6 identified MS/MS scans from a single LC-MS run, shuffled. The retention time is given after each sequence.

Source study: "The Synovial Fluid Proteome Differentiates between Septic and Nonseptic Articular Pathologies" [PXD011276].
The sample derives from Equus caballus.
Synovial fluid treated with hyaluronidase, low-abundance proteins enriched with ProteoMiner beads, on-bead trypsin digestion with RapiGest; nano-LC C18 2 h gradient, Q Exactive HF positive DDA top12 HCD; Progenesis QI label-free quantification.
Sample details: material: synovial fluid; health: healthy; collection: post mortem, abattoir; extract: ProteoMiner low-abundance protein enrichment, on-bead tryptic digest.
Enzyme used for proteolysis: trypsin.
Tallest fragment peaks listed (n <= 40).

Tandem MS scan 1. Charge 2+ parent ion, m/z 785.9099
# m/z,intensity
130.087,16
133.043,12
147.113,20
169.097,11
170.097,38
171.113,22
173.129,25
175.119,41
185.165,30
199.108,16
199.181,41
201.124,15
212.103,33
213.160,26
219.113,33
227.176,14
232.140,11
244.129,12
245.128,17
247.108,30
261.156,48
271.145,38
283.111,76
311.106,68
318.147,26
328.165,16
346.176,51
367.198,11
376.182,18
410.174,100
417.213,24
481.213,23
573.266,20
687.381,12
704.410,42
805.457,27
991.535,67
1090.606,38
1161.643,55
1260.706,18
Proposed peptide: M(ox)YVAVWTPYGVIR
Chance of being right: 99%
Matched peaks:
* 175.119 = y1
* 704.410 = y6
* 805.457 = y7
* 991.535 = y8
* 1090.606 = y9
* 1161.643 = y10
* 1260.706 = y11
* 311.106 = b2
* 410.174 = b3
* 481.213 = b4
* 687.381 = y6-NH3
* 247.108 = b2-CH4SO
* 346.176 = b3-CH4SO
* 417.213 = b4-CH4SO
* 283.111 = a2
* 171.113 = internal VA
* 185.165 = internal VI-CO
* 199.108 = internal TP
* 213.160 = internal VI
* 318.147 = internal PYG
RT: 55.8 min

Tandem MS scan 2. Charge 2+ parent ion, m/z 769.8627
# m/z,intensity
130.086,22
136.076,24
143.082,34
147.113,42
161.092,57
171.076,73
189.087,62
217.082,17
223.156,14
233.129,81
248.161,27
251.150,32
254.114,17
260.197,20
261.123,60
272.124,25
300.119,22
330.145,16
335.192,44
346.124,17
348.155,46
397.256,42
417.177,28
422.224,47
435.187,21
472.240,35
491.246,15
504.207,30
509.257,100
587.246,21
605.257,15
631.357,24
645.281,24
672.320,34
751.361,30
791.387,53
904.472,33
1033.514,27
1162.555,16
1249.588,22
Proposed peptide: TSTSEEIC(cam)SFHLK
Chance of being right: 99%
Matched peaks:
* 147.113 = y1
* 260.197 = y2
* 397.256 = y3
* 631.357 = y5
* 791.387 = y6
* 904.472 = y7
* 1033.514 = y8
* 1162.555 = y9
* 1249.588 = y10
* 189.087 = b2
* 130.086 = y1-NH3
* 171.076 = b2-H2O
* 272.124 = b3-H2O
* 161.092 = a2
* 346.124 = internal SEE
RT: 33.6 min

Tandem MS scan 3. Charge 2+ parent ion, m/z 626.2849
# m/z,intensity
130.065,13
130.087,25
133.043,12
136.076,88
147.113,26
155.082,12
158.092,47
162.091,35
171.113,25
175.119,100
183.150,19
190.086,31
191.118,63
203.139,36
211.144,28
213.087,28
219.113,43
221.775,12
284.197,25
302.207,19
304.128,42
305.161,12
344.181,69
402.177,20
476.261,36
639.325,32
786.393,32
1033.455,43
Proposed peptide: FASC(cam)FYGPFR
Chance of being right: 99%
Matched peaks:
* 175.119 = y1
* 476.261 = y4
* 639.325 = y5
* 786.393 = y6
* 1033.455 = y8
* 219.113 = b2
* 158.092 = y1-NH3
* 305.161 = y2-NH3
* 191.118 = a2
* 155.082 = internal GP
* 133.043 = C(cam) immonium
* 136.076 = Y immonium
RT: 46.7 min

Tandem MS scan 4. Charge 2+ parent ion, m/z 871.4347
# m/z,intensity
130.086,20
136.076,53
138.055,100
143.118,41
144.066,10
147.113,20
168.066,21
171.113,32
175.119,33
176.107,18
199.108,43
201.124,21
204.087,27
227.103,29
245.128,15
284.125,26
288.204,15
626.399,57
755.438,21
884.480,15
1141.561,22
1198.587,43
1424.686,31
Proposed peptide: AVFPEGPC(cam)EEPLQLR
Chance of being right: 99%
Matched peaks:
* 175.119 = y1
* 288.204 = y2
* 626.399 = y5
* 755.438 = y6
* 884.480 = y7
* 1141.561 = y9
* 1198.587 = y10
* 1424.686 = y12
* 171.113 = b2
* 143.118 = a2
* 199.108 = internal PE-CO
* 227.103 = internal PE
* 245.128 = internal FP
* 284.125 = internal PEG
RT: 48.5 min

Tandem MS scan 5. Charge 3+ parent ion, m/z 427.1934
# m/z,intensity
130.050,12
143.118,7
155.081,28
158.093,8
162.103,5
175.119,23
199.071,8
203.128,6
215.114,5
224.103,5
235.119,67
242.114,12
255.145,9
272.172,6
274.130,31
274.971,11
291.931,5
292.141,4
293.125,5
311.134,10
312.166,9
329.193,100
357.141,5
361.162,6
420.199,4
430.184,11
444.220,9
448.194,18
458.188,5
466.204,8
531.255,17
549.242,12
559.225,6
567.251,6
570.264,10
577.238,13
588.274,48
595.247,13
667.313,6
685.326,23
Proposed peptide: HPGSSEPGSDGPR
Chance of being right: 99%
Matched peaks:
* 175.119 = y1
* 272.172 = y2
* 329.193 = y3
* 444.220 = y4
* 531.255 = y5
* 588.274 = y6
* 685.326 = y7
* 235.119 = b2
* 292.141 = b3
* 466.204 = b5
* 595.247 = b6
* 158.093 = y1-NH3
* 255.145 = y2-NH3
* 312.166 = y3-NH3
* 570.264 = y6-H2O
* 667.313 = y7-H2O
* 274.130 = b3-H2O
* 361.162 = b4-H2O
* 448.194 = b5-H2O
* 577.238 = b6-H2O
* 567.251 = a6
* 155.081 = internal PG
* 224.103 = internal PGS-H2O
* 242.114 = internal PGS
* 357.141 = internal PGSD
* 458.188 = internal PGSSE
RT: 13.0 min

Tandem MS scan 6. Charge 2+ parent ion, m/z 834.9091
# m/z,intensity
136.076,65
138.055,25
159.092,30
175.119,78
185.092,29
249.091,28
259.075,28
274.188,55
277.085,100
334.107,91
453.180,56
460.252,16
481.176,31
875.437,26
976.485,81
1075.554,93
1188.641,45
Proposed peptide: M(ox)EGFIVTTWQGEVR
Chance of being right: 99%
Matched peaks:
* 175.119 = y1
* 274.188 = y2
* 460.252 = y4
* 875.437 = y7
* 976.485 = y8
* 1075.554 = y9
* 1188.641 = y10
* 277.085 = b2
* 334.107 = b3
* 481.176 = b4
* 259.075 = b2-H2O
* 249.091 = a2
* 453.180 = a4
* 159.092 = W immonium
RT: 49.9 min